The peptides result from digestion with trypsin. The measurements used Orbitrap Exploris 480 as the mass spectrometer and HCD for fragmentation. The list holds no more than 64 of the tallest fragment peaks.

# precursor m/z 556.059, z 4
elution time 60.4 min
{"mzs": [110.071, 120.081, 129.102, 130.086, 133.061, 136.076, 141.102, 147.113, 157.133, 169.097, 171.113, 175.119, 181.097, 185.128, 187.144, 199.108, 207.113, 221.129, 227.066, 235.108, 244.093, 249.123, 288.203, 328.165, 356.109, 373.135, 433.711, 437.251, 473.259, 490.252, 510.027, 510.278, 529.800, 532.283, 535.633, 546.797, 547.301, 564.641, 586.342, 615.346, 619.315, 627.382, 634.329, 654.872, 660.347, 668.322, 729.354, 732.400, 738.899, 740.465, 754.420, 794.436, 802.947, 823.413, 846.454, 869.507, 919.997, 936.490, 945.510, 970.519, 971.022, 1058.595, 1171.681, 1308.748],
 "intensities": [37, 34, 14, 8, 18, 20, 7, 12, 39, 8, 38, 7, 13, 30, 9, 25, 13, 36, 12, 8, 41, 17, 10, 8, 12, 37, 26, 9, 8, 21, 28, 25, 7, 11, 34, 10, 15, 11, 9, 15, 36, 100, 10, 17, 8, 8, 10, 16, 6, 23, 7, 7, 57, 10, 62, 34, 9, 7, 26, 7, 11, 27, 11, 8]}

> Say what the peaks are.
y1: 147.113
y5: 532.283
y6: 619.315
y6(3+): 207.113
y7: 732.400
y9: 945.510
y9(2+): 473.259
y10: 1058.595
y10(2+): 529.800
y11: 1171.681
y11(2+): 586.342
y12: 1308.748
y12(2+): 654.872
y14(2+): 754.420
y15(2+): 802.947
y15(3+): 535.633
y16(3+): 564.641
y17(2+): 919.997
y18(2+): 970.519
y19(4+): 510.027
b2: 185.128
y1-H2O: 129.102
y1-NH3: 130.086
y15-NH3(2+): 794.436
a2: 157.133
int AP-CO: 141.102
int AP: 169.097
int PT-CO: 171.113
int PT-H2O: 181.097
int PT: 199.108
int TF-CO: 221.129
int FS: 235.108
int TF: 249.123
int PAQHI: 547.301
imm. H: 110.071
imm. F: 120.081
y19(4+) M+1: 510.278
y18(2+) M+1: 971.022

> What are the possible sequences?
IAPTFSPAQHIIVNLSGRGDK
Confidence: high, 99%
Probably mixed in: DQELPLEIR (2+), giving y1 175.119, b2 244.093, y2 288.203, b3 373.135, y5 627.382, y6 740.465, y7 869.507